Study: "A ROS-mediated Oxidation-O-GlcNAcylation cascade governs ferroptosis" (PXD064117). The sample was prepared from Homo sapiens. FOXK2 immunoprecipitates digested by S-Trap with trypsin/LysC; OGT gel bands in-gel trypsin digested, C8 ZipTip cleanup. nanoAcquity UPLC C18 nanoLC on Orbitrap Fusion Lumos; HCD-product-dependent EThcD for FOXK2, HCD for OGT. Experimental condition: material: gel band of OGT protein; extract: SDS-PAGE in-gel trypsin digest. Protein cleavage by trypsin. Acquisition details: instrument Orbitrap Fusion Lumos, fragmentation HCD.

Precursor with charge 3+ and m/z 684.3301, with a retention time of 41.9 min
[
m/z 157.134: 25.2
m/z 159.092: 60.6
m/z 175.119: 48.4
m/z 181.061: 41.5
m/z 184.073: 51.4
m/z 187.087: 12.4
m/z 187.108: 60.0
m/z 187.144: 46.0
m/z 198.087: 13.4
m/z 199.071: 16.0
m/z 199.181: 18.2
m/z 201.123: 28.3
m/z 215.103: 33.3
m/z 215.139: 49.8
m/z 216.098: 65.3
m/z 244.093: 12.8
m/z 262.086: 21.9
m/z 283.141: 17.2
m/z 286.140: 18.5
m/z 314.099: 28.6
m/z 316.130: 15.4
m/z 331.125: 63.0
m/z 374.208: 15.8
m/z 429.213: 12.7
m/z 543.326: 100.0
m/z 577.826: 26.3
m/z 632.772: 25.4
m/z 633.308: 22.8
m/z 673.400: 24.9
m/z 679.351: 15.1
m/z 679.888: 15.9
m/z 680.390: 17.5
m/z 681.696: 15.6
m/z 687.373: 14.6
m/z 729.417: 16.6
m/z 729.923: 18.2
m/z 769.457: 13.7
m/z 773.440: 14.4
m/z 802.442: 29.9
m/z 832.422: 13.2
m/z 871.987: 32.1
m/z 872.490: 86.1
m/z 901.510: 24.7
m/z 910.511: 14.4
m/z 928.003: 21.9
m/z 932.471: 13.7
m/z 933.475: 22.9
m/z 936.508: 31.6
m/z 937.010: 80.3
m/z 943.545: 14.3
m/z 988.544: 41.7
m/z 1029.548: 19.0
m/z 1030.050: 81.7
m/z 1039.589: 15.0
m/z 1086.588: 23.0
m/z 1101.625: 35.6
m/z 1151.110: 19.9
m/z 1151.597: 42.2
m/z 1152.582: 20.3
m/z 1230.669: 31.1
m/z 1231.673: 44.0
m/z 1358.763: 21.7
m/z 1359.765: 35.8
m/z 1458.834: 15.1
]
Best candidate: NM[Oxidation]VDYHLIM[Oxidation]DMIPAISR
Assignment confidence: more likely than not, 80%
Alternatives: NM[Oxidation]VDYHLIMDM[Oxidation]IPAISR, less likely, 10%
The site of the modification is ambiguous.
Protein match: RNA cytidine acetyltransferase (NAT10, Q9H0A0); Residues: 831-847; Protein's organism: Homo sapiens; Measured neutral mass: 2049.968 Da
Matched peaks, assuming the first:
[
m/z 157.134: 25.2 <none>
m/z 159.092: 60.6 <none>
m/z 175.119: 48.4 <y1>
m/z 181.061: 41.5 <none>
m/z 184.073: 51.4 <none>
m/z 187.087: 12.4 <none>
m/z 187.108: 60.0 <none>
m/z 187.144: 46.0 <none>
m/z 198.087: 13.4 <b2-64>
m/z 199.071: 16.0 <none>
m/z 199.181: 18.2 <none>
m/z 201.123: 28.3 <none>
m/z 215.103: 33.3 <none>
m/z 215.139: 49.8 <none>
m/z 216.098: 65.3 <none>
m/z 244.093: 12.8 <none>
m/z 262.086: 21.9 <b2>
m/z 283.141: 17.2 <none>
m/z 286.140: 18.5 <none>
m/z 314.099: 28.6 <none>
m/z 316.130: 15.4 <none>
m/z 331.125: 63.0 <none>
m/z 374.208: 15.8 <none>
m/z 429.213: 12.7 <none>
m/z 543.326: 100.0 <y5>
m/z 577.826: 26.3 <none>
m/z 632.772: 25.4 <b10^2>
m/z 633.308: 22.8 <none>
m/z 673.400: 24.9 <none>
m/z 679.351: 15.1 <none>
m/z 679.888: 15.9 <none>
m/z 680.390: 17.5 <none>
m/z 681.696: 15.6 <none>
m/z 687.373: 14.6 <none>
m/z 729.417: 16.6 <none>
m/z 729.923: 18.2 <none>
m/z 769.457: 13.7 <none>
m/z 773.440: 14.4 <none>
m/z 802.442: 29.9 <none>
m/z 832.422: 13.2 <none>
m/z 871.987: 32.1 <none>
m/z 872.490: 86.1 <none>
m/z 901.510: 24.7 <none>
m/z 910.511: 14.4 <none>
m/z 928.003: 21.9 <none>
m/z 932.471: 13.7 <none>
m/z 933.475: 22.9 <none>
m/z 936.508: 31.6 <none>
m/z 937.010: 80.3 <none>
m/z 943.545: 14.3 <none>
m/z 988.544: 41.7 <none>
m/z 1029.548: 19.0 <none>
m/z 1030.050: 81.7 <none>
m/z 1039.589: 15.0 <none>
m/z 1086.588: 23.0 <none>
m/z 1101.625: 35.6 <none>
m/z 1151.110: 19.9 <none>
m/z 1151.597: 42.2 <none>
m/z 1152.582: 20.3 <none>
m/z 1230.669: 31.1 <none>
m/z 1231.673: 44.0 <none>
m/z 1358.763: 21.7 <none>
m/z 1359.765: 35.8 <none>
m/z 1458.834: 15.1 <none>
]
Another precursor seems to contribute: SQDVELWEGEVVKELSVEEQIKR (4+, m/z 683.11): b2 = 216.10, b3 = 331.13, y5 = 673.40, y6 = 802.44, y7 = 901.51, y8 = 988.54, y9 = 1101.63, y10 = 1230.67, y11 = 1358.76